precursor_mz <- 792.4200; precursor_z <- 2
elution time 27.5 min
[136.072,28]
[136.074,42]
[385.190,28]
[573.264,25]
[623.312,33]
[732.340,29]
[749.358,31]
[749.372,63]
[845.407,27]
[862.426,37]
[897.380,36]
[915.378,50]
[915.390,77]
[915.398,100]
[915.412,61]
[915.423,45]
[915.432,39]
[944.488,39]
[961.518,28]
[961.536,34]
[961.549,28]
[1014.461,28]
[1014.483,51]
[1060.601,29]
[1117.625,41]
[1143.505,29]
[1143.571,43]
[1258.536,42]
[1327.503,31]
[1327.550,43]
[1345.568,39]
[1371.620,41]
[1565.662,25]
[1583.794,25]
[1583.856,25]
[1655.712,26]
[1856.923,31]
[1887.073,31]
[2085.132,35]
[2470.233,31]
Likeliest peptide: QNVNHGVLVVGYGDL - 0.90
Modifications: none | Calculated mass: 1582.8104 Da | Bond coverage: 4 of 14 | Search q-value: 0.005 | Organism: Homo sapiens
Labelled peaks: 749.372 b7; 136.074 immonium Y; 1117.625 b11; 944.488 b9-NH3; 623.312 y6; 1060.601 b10; 732.340 b7-NH3; 961.518 b9; 845.407 b8-NH3
Likely co-fragmented peptide: DDRWINDVEDSYG (2+, m/z 792.34): 915.398 b7; 1014.461 b8; 1143.505 b9; 1258.536 b10; 1345.568 b11

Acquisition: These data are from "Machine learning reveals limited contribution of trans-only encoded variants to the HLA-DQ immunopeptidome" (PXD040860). Sample source (organism): Homo sapiens. Conditions of this sample: run type: fraction series; strain: IHW09063; material: HLA-homozygous B lymphoblastoid cells; medium: RPMI with 15% fetal bovine serum and sodium pyruvate; extract: HLA-DQ-bound peptides (SPVL3 antibody affinity eluate); fraction: RP-HPLC fraction 23. There was no protease digestion in this experiment. Instrument = TripleTOF 5600.